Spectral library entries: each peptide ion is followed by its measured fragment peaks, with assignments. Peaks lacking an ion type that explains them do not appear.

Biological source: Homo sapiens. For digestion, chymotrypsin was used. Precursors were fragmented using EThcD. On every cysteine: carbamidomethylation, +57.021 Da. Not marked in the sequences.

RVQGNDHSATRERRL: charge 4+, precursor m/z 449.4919
273.205 22 <c2>
357.221 9 <z5^2+>
375.882 2 <y9^3+>
401.265 23 <c3>
407.745 10 <z6^2+>
428.288 29 <z3>
443.264 12 <z7^2+>
445.242 3 <parent-NH3^4+>
445.491 2 <parent-NH3^4+ isotope>
458.286 42 <c4>
486.780 49 <z8^2+>
494.790 2 <y8^2+>
557.332 12 <z4>
560.967 55 <c14^3+>
572.330 46 <c5>
612.824 26 <z10^2+>
620.323 27 <c11^2+>
669.846 57 <z11^2+>
684.844 68 <c12^2+>
687.358 38 <c6>
698.356 28 <z12^2+>
706.366 13 <y12^2+>
714.441 4 <z5+H>
762.386 39 <z13^2+>
762.893 100 <c13^2+>
770.395 6 <y13^2+>
811.921 7 <z14^2+>
815.488 2 <z6+H>
824.417 42 <c7>
911.450 14 <c8>
973.559 4 <z8+H>
982.487 14 <c9>
1083.535 17 <c10>
1110.618 2 <z9+H>
Estimated probability: 0.99